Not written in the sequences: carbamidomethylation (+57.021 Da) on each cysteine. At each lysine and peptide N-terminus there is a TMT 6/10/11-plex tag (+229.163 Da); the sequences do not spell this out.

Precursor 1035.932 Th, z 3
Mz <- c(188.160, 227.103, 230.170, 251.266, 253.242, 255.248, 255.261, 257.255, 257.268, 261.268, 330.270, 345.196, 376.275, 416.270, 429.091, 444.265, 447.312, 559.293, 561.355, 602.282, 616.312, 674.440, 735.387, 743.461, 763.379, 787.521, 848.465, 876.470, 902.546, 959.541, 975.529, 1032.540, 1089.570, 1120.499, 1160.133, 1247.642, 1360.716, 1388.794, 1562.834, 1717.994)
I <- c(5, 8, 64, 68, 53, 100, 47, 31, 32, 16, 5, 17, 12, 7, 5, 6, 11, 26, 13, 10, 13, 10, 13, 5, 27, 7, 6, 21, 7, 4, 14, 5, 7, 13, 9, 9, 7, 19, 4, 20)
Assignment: DVDGFLVGGASLKPEFIDIINAK (0.99)
Elemental formula: C135[13C]12H236N29[15N]3O40
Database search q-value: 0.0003
Protein: Triosephosphate isomerase (A0A3Q2DJX4)
Protein positions: 224-246
Organism: Cyprinodon variegatus
Order not shown by the fragments: A10-S11, P14-I17
Ions assigned:
230.170 tag ion
345.196 b(1)
376.275 y(1)
416.270 a(2)
444.265 b(2)
447.312 y(2)
559.293 b(3)
561.355 y(3)
602.282 int(PEFID)
616.312 b(4)
674.440 y(4)
735.387 a(5)
763.379 b(5)
787.521 y(5)
848.465 a(6)
876.470 b(6)
902.546 y(6)
975.529 b(7)
1032.540 b(8)
1089.570 b(9)
1160.133 b(18)^2+
1247.642 b(11)
1360.716 b(12)
1388.794 y(10)
1717.994 b(13)

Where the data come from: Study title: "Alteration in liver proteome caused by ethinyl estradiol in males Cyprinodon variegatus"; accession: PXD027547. The material is from Cyprinodon variegatus. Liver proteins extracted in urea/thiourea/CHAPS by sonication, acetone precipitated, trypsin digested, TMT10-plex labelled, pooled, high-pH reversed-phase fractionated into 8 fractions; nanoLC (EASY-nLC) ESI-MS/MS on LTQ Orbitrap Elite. Conditions of this sample: run type: fraction series; material: liver; sex: male; TMT mix: 5 ethinyl estradiol 100 ng/L pools and 5 solvent control (DMSO) pools; time: 7 days exposure. Digestion: trypsin. Acquired on LTQ Orbitrap Elite.